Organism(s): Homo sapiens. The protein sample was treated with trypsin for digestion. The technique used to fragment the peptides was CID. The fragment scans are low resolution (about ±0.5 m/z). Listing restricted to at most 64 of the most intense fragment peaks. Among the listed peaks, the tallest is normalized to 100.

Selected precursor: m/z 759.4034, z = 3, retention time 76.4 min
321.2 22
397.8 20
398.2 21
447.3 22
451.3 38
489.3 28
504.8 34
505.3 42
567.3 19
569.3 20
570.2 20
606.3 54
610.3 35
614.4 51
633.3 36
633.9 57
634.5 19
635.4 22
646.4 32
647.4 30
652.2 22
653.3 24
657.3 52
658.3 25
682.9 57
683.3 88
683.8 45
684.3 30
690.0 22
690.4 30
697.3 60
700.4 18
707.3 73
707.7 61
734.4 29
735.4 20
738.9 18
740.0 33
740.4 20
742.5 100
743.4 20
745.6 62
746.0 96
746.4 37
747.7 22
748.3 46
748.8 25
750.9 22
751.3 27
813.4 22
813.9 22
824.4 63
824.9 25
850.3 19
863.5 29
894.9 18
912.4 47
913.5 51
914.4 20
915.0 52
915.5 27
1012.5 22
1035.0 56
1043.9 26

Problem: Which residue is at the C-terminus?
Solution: Arginine, R.

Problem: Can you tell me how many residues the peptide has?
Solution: Its length is 17 residues.

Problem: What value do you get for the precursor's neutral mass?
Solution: Using (m/z − 1.00728) × 3, the mass is 2275.188 Da.

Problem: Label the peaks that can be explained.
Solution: b5++ 397.8; b6++ 447.3; y4 or b2 489.3; b7++ 504.8; b8++ 569.3; y9++ 570.2; b9++ 633.3; y5 652.2; b4 657.3; b4 isotope 658.3; b10++ 682.9; b12++ 813.4; y15++ or b13++ 894.9; y7 912.4

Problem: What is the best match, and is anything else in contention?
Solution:
1. [+304.2071]-LAPAHVDEQVFLYENAR (0.99)

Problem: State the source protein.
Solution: E3 SUMO-protein ligase ZBED1 (ZBED1, O96006), residues 636 to 652.

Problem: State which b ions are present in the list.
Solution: b4, b5, b6, b7, b8, b9, b10 and b12.

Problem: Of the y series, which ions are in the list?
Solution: y5, y7 and y9.

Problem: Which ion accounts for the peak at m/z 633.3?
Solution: The ion at m/z 633.3 is b9++, corresponding to the first 9 residues (LAPAHVDEQ), charge 2+.